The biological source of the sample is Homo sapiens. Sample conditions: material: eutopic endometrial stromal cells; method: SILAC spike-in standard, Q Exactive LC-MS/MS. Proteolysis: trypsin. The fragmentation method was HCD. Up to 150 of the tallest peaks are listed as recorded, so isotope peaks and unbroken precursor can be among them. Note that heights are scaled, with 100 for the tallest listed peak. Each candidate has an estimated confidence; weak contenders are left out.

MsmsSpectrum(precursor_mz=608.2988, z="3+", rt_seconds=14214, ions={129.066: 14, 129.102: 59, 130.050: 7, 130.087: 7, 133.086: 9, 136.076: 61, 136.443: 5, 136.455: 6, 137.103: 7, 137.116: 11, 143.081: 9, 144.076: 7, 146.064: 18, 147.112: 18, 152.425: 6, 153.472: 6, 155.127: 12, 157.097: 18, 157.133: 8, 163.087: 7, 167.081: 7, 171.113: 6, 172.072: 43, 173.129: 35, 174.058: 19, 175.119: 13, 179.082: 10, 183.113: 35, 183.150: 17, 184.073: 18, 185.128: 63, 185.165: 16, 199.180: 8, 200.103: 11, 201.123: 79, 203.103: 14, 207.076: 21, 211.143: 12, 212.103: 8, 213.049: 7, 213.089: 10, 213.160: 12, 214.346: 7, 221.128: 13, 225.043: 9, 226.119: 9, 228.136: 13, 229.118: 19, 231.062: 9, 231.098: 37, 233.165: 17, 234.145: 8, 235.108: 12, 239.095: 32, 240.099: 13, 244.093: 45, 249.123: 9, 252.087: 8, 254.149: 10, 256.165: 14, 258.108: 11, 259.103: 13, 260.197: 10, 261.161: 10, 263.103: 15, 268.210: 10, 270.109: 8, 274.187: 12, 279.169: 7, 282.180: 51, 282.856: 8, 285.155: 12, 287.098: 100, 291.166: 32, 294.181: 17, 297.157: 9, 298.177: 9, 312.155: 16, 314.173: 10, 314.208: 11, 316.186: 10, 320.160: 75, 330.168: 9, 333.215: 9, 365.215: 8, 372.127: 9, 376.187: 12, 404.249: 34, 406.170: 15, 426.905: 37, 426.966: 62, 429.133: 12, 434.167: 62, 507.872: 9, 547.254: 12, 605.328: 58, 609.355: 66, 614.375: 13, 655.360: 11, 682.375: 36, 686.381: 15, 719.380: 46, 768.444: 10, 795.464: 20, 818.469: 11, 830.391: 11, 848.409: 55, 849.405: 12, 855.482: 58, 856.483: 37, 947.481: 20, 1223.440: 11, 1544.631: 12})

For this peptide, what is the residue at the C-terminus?
The residue is lysine (K).

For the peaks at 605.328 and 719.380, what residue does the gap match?
A difference of 114.052 is observed; it matches asparagine (N), residue mass 114.043.

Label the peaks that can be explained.
y1 +K = 147.112, y2 +S = 234.145, y3 +G = 291.166, y4 +L = 404.249, y7 +GGS = 605.328, y8 +N = 719.380, y9 +E = 848.409, y10 +V = 947.481, b2 +[+43.0058]-GA = 172.072, b3 +D = 287.098, b4 +F = 434.167, b5 +L = 547.254, y1-H2O = 129.102, y1-NH3 = 130.087, y9-H2O = 830.391, a2 = 144.076, a3 = 259.103, a4 = 406.170, VTE-H2O internal = 312.155, LVT internal = 314.208, VTE internal = 330.168, DFL internal = 376.187, y9 iso1 = 849.405

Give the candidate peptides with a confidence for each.
[+43.0058]-GADFLVTEVENGGSLGSK
Confidence: 99%